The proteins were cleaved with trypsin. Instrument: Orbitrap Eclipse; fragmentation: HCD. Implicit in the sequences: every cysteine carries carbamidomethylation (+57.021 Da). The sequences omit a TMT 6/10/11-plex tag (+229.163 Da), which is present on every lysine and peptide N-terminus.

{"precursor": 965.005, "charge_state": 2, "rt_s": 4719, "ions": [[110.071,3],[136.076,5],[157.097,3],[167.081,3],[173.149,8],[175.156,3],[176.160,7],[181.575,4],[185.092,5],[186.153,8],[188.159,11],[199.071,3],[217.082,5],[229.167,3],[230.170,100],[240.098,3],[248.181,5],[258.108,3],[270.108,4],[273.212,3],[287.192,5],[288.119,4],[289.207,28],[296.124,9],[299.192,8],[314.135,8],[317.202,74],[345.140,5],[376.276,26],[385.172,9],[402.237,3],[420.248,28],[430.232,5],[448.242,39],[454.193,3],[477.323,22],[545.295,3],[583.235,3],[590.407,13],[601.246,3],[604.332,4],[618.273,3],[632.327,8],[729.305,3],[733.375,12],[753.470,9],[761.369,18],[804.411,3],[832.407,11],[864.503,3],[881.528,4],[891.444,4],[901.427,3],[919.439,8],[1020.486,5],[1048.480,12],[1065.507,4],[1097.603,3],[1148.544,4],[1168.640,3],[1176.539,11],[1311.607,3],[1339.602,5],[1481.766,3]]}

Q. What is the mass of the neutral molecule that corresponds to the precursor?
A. Applying (m/z − 1.00728) × 2 yields 1927.995 Da.

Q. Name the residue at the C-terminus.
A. K, that is, lysine.

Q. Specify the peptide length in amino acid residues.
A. Number of residues: 13.

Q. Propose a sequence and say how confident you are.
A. SMPSEASEQYLTK
Confidence: secure
Other contenders: none found

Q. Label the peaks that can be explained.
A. cleaved tag (230.170), b1 (317.202), b2 (448.242), a2 (420.248), a1 (289.207), y1 (376.276), y2 (477.323), b5 (761.369), y3 (590.407), b8 (1048.480), a5 (733.375), b9 (1176.539), b6 (832.407), internal PSE-H2O (296.124), y4 (753.470), internal PSEA (385.172), internal PSE (314.135), b7 (919.439), b4 (632.327), imm. Y (136.076), b2-H2O (430.232), a8 (1020.486), internal PS (185.092), internal SEQ (345.140), b10 (1339.602), internal SE (217.082), y5 (881.528), a4 (604.332), internal SEA (288.119), a9 (1148.544), internal SEA-H2O (270.108), a7 (891.444), a6 (804.411), y11 (1481.766), internal PS-H2O (167.081), y8 (1168.640), y7 (1097.603), b7-H2O (901.427), internal PS-CO (157.097), internal EQ (258.108), b3 (545.295), a10 (1311.607), y5-NH3 (864.503), internal EQ-H2O (240.098), internal SE-H2O (199.071), internal PSEASE (601.246)

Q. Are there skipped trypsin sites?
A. No missed sites.

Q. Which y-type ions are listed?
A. y1, y2, y3, y4, y5, y7, y8 and y11.